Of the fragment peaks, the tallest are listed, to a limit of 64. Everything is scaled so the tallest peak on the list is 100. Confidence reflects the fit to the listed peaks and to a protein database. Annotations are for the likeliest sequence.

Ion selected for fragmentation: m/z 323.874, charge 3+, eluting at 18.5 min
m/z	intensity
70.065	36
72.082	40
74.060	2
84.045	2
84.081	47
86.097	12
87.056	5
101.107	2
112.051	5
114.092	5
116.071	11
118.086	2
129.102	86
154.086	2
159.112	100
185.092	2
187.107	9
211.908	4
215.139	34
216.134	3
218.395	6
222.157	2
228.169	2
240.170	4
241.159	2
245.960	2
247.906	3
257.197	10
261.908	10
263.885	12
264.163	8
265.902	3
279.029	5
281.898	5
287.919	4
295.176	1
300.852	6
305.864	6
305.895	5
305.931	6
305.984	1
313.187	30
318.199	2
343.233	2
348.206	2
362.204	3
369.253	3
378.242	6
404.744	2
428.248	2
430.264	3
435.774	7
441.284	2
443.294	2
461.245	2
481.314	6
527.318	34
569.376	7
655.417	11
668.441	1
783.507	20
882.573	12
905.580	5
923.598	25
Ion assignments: 118.086 [y(1) +V]; 215.139 [y(2) +P]; 343.233 [y(3) +K]; 430.264 [y(4) +S]; 527.318 [y(5) +P]; 264.163 [y(5)²⁺]; 655.417 [y(6) +K]; 783.507 [y(7) +K]; 882.573 [y(8) +V]; 187.107 [b(2) +SV]; 443.294 [b(4) +KK]; 378.242 [b(7)²⁺ +PSK]; 159.112 [a(2)]; 318.199 [prec-NH3³⁺]; 185.092 [internal PS]; 216.134 [internal SK]; 228.169 [internal VK]; 257.197 [internal KK]; 295.176 [internal KPS-H2O]; 313.187 [internal KPS]; 441.284 [internal KKPS]; 70.065 [P immonium]; 72.082 [V immonium]; 84.081 [K-NH3 immonium]; 101.107 [K immonium]
Candidates, best first:
* SVKKPSKPV (confident)
Chemical formula: C44H80N12O12; Monoisotopic mass: 968.6019 Da; Explained intensity: 60%; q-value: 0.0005; Protein's organism: Homo sapiens; Measured neutral mass: 968.600 Da

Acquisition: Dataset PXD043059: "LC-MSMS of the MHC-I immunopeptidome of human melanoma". This one is from Homo sapiens. The sample: extract: MHC class I immunoprecipitated peptides. Enzyme field: none; sample not digested. The peptides were measured on orbitrap.